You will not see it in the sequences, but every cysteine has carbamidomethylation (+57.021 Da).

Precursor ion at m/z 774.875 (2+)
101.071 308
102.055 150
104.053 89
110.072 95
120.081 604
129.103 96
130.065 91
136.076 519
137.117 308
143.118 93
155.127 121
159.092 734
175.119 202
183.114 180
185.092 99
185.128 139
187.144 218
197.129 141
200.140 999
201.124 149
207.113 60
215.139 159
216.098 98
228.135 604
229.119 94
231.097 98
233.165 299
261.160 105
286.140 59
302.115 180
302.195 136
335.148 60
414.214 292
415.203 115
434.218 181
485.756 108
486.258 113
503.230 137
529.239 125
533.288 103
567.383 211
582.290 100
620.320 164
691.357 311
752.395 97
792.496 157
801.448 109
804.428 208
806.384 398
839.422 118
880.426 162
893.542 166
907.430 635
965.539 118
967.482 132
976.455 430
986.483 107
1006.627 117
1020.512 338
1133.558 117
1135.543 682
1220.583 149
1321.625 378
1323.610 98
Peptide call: NLWDLTDASVVCR
Estimated confidence: high
Modifications: only the fixed ones
Monoisotopic mass: 1547.7402 Da
Intensity explained: 51%
Bond coverage: 11 of 12
Measured neutral mass: 1547.735 Da
Order taken from the database: N1-L2
Annotated peaks:
101.071 308 ?
102.055 150 ?
104.053 89 ?
110.072 95 ?
120.081 604 ?
129.103 96 ?
130.065 91 ?
136.076 519 ?
137.117 308 ?
143.118 93 ?
155.127 121 ?
159.092 734 Imm-W
175.119 202 y1
183.114 180 ?
185.092 99 ?
185.128 139 ?
187.144 218 int. LT-CO
197.129 141 int. LT-H2O
200.140 999 a2
201.124 149 int. DL-CO
207.113 60 ?
215.139 159 int. LT
216.098 98 ?
228.135 604 b2
229.119 94 int. DL
231.097 98 ?
233.165 299 ?
261.160 105 ?
286.140 59 ?
302.115 180 int. WD
302.195 136 ?
335.148 60 y2
414.214 292 b3
415.203 115 ?
434.218 181 y3
485.756 108 ?
486.258 113 ?
503.230 137 ?
529.239 125 b4
533.288 103 y4
567.383 211 ?
582.290 100 ?
620.320 164 y5
691.357 311 y6
752.395 97 ?
792.496 157 ?
801.448 109 ?
804.428 208 ?
806.384 398 y7
839.422 118 ?
880.426 162 ?
893.542 166 ?
907.430 635 y8
965.539 118 ?
967.482 132 ?
976.455 430 ?
986.483 107 ?
1006.627 117 ?
1020.512 338 y9
1133.558 117 ?
1135.543 682 y10
1220.583 149 ?
1321.625 378 y11
1323.610 98 ?

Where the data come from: Source organism: Homo sapiens. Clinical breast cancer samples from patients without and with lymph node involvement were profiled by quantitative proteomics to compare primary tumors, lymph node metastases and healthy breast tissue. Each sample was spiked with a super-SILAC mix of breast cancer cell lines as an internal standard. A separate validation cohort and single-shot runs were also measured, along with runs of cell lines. The fragmentation method was HCD.